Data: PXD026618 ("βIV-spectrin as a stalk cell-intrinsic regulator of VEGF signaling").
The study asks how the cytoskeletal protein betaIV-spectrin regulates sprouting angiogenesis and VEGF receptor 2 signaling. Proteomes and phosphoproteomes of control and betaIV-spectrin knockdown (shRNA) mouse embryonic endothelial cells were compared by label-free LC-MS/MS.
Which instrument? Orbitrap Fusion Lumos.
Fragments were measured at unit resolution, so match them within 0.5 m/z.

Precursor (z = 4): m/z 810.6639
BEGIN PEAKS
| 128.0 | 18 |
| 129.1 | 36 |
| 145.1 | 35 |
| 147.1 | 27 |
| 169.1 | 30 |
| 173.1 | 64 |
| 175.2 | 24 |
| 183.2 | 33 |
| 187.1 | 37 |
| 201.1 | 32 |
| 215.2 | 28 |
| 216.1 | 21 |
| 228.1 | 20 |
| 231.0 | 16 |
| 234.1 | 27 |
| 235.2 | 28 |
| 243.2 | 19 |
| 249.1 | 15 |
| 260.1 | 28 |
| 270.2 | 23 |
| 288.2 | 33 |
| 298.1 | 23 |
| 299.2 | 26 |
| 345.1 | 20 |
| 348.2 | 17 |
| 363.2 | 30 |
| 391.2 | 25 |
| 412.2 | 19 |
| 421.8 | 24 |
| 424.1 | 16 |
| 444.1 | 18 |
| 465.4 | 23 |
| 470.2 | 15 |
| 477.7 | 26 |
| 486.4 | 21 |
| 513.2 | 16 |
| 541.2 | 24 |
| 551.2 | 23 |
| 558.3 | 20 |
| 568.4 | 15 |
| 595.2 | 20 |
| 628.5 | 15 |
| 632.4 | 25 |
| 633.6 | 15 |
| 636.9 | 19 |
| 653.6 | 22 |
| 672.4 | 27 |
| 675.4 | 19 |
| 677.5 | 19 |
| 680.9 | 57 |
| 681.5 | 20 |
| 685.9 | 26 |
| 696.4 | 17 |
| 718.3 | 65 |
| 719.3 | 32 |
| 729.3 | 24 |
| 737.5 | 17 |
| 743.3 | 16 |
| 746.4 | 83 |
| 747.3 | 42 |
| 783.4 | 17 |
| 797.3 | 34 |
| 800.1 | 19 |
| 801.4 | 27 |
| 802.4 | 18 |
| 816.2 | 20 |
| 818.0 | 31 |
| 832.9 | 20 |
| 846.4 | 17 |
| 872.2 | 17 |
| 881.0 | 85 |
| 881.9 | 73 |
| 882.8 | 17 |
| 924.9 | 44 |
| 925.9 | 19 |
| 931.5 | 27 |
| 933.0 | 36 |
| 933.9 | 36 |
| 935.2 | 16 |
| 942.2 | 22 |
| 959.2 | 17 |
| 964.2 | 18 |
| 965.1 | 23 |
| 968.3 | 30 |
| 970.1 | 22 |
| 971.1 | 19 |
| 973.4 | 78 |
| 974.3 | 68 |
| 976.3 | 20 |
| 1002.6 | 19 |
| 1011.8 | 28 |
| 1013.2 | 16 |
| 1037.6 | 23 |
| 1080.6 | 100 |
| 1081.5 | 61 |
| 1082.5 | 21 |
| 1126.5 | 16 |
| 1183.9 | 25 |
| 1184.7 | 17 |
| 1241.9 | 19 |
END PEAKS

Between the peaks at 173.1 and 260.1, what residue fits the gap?
Delta = 87.0; match: serine (S) (residue mass 87.0).

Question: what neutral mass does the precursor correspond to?
3238.626 Da, where the mass equals 4 times (m/z − 1.00728).

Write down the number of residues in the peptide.
The peptide has 33 residues.

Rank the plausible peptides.
* TASPLSTAAATM(+15.99)VSSSPATPSNIPHKPSQSTAK [99%]

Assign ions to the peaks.
y1 147.1, y7 718.3, y8 846.4, y10 1080.6, y14^2 746.4, y17^2 881.0, y18^2 924.9, y19^2 968.3, y20^2 1011.8, b2 173.1, b3 260.1, b5 470.2, b8 729.3, y1-H2O 129.1, a2 145.1, y7 iso1 719.3, y10 iso1 1081.5